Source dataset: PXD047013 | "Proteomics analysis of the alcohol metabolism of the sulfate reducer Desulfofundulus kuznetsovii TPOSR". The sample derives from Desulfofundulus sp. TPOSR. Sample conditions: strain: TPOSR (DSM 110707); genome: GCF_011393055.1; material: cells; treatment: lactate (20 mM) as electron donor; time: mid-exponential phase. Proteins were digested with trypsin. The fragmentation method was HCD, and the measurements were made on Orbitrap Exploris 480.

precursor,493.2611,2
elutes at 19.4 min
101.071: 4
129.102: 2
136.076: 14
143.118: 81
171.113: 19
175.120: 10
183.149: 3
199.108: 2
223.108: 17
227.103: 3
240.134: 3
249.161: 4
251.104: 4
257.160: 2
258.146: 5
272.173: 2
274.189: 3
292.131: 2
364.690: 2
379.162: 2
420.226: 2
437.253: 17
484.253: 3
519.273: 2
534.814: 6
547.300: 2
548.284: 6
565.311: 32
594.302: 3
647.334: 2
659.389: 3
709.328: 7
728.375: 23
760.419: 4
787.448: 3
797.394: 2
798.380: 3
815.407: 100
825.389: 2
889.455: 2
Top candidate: GISYQYVR
Confidence in the match: high, 99%
Alternatives: nothing close
Formula: C45H68N12O13
Theoretical neutral mass: 984.5029 Da
Mass error: +4.8 ppm
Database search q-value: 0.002
Measured neutral mass: 984.508 Da
Residues whose order the peaks leave open: G1-I2
Marked peaks:
* 815.407 = y6+
* 143.118 = a2+
* 565.311 = y4+
* 728.375 = y5+
* 171.113 = b2+
* 223.108 = internal SY-CO
* 437.253 = y3+
* 136.076 = imm. Y
* 175.120 = y1+
* 548.284 = y4-NH3+
* 258.146 = b3+
* 101.071 = imm. Q
* 251.104 = internal SY
* 274.189 = y2+
* 484.253 = precursor-H2O++
* 798.380 = y6-NH3+
* 240.134 = b3-H2O+
* 797.394 = y6-H2O+
* 292.131 = internal YQ
* 379.162 = internal SYQ
* 364.690 = y5++
* 420.226 = y3-NH3+
* 547.300 = y4-H2O+
* 257.160 = y2-NH3+